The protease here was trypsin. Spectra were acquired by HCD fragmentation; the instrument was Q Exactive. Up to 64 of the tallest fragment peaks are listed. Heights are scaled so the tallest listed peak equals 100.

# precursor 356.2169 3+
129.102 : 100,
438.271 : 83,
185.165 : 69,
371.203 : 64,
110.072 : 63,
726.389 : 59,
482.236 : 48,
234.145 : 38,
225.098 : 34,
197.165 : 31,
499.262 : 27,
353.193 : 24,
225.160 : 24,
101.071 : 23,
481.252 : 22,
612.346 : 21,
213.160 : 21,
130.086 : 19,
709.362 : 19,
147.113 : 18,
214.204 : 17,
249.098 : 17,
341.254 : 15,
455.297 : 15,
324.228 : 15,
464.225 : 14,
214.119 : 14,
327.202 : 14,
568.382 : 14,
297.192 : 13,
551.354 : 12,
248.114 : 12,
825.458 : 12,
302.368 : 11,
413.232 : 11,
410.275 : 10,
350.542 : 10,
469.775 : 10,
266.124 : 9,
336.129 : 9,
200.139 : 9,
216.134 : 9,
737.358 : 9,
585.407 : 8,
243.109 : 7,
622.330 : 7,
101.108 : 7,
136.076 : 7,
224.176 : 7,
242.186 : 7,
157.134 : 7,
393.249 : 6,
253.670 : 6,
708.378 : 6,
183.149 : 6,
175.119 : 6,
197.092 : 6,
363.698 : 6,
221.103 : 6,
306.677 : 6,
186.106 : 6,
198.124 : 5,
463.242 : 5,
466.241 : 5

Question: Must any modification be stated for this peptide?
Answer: No, there is none to report.

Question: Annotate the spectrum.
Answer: 129.102 is y1-H2O | 438.271 is b4-NH3 | 185.165 is int. LV-CO | 371.203 is y3 | 110.072 is H immonium | 726.389 is y6 | 482.236 is y4-NH3 | 234.145 is y2 | 225.098 is int. HS | 499.262 is y4 | 353.193 is y3-H2O | 225.160 is b2-NH3 | 101.071 is Q immonium | 481.252 is y4-H2O | 612.346 is y5 | 213.160 is int. LV | 130.086 is y1-NH3 | 709.362 is y6-NH3 | 147.113 is y1 | 341.254 is b3 | 455.297 is b4 | 324.228 is b3-NH3 | 214.119 is int. VN | 327.202 is int. LVN | 568.382 is b5 | 551.354 is b5-NH3 | 825.458 is y7 | 413.232 is y7(2+) | 350.542 is prec-NH3(3+) | 469.775 is y8(2+) | 266.124 is int. QH | 216.134 is y2-H2O | 101.108 is a1 | 224.176 is b2-H2O | 242.186 is b2 | 708.378 is y6-H2O | 363.698 is y6(2+) | 306.677 is y5(2+) | 186.106 is y3(2+) | 466.241 is int. IQHS

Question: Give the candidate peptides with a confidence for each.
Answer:
#1 KLVNIQHSK	confident

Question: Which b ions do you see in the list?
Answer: b2, b3, b4 and b5.

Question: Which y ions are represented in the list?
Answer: y1, y2, y3, y4, y5, y6, y7 and y8.

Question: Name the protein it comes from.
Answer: Large ribosomal subunit protein uL6 (rplF, Q5ZYM8), residues 39 to 47.